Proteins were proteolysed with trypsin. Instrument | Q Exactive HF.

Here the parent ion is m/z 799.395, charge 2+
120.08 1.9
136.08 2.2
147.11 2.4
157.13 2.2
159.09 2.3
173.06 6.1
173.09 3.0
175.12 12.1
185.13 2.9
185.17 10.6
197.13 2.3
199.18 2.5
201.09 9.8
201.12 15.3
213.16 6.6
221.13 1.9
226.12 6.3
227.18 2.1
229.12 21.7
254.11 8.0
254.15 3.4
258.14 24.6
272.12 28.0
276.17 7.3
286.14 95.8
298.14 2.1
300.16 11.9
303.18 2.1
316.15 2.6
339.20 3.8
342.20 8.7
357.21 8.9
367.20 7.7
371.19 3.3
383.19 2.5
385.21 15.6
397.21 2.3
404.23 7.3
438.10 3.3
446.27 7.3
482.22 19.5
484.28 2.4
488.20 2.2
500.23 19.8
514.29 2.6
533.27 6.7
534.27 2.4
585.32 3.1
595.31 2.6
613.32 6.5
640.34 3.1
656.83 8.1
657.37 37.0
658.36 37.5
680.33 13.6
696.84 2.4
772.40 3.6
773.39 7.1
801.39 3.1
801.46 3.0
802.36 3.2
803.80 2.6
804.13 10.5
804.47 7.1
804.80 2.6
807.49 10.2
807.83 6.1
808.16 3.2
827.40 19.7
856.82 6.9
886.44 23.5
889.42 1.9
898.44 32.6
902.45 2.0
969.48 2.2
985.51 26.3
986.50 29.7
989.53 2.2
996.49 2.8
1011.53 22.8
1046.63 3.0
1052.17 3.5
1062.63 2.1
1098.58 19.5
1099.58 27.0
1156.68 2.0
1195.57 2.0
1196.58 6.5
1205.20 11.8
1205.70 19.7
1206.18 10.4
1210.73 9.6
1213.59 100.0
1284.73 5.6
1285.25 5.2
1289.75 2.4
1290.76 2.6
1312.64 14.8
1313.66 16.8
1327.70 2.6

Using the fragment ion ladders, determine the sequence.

The precursor appears at m/z 799.395 with charge 2+; its neutral mass is 1596.775 Da.

In the y series, reading runs from the C-terminus and begins at water plus a proton (19.018):
y1 175.12: +156.10 = R
y2 303.18: +128.06 = Q
y3 404.23: +101.05 = T
y4 533.27: +129.04 = E
y5 680.33: +147.06 = F
y6 827.40: +147.07 = F
y7 898.44: +71.04 = A
y8 1011.53: +113.09 = L/I
y10 1213.59: +202.06 = maybe A + M, or D + S; order not shown
y11 1312.64: +99.05 = V
Taking the last y ion from MH+ leaves 285.14 = maybe E + R, or V + W; order not shown

The b series goes from the N-terminus, and its starting value is a proton (1.007):
b2 173.06: +172.05 = maybe D + G; order not shown
b3 286.14: +113.08 = L/I
b4 385.21: +99.07 = V
b5 500.23: +115.02 = possibly D

Given the precursor mass, the b ion at 500.23 and the y ion at 1011.53 break bonds that are 87.03 apart: S

From these steps alone: <172.05>LV<115.02>SLAFFETQR. I and L are not distinguished.

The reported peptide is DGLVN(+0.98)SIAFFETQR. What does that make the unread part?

DG accounts for the 172.05 gap (calc. 172.048).
N(+0.98) accounts for the 115.02 gap (calc. 115.027).
Whole peptide: calculated 1596.778 Da, measured 1596.775.

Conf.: high, 99%
Peak annotations: 120.08 (imm. F) | 157.13 (int(IA-CO)) | 173.06 (b2) | 175.12 (y1) | 185.13 (int(IA)) | 185.17 (int(LV-CO)) | 201.12 (int(SI)) | 213.16 (int(LV)) | 258.14 (a3) | 286.14 (b3) | 298.14 (int(N(+0.98)SI-H2O)) | 303.18 (y2) | 316.15 (int(N(+0.98)SI)) | 357.21 (a4) | 367.20 (b4-H2O) | 385.21 (b4) | 404.23 (y3) | 482.22 (b5-H2O) | 500.23 (b5) | 533.27 (y4) | 656.83 (y11++) | 680.33 (y5) | 827.40 (y6) | 898.44 (y7) | 1011.53 (y8) | 1195.57 (y10-H2O) | 1213.59 (y10) | 1312.64 (y11)